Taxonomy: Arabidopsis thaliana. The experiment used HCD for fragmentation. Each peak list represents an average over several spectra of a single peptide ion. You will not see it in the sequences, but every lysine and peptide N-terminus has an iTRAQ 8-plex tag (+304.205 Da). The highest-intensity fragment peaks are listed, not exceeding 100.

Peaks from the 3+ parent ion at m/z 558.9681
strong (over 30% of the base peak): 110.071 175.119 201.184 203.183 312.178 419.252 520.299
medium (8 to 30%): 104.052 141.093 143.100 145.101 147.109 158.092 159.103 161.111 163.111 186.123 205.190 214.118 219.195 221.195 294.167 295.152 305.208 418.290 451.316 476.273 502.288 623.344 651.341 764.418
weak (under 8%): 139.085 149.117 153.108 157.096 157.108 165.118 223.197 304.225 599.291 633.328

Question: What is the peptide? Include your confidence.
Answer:
1. NTMLVNVTADHR: very high, 99%

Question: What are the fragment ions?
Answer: immonium M = 104.052, immonium H = 110.071, y1-H2O = 157.108, y1-NH3 = 158.092, y1 = 175.119, internal-VN-CO = 186.123, internal-VN = 214.118, y2-H2O = 294.167, y2-NH3 = 295.152, tag ion = 305.208, y2 = 312.178, b1 = 419.252, b2-H2O = 502.288, b2 = 520.299, y5 = 599.291, a3 = 623.344, b3-H2O = 633.328, b3 = 651.341, b4 = 764.418

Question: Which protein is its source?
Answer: Dihydrolipoyllysine-residue acetyltransferase component 4 of pyruvate dehydrogenase complex, chloroplastic (LTA2, Q9SQI8), residues 443 to 454.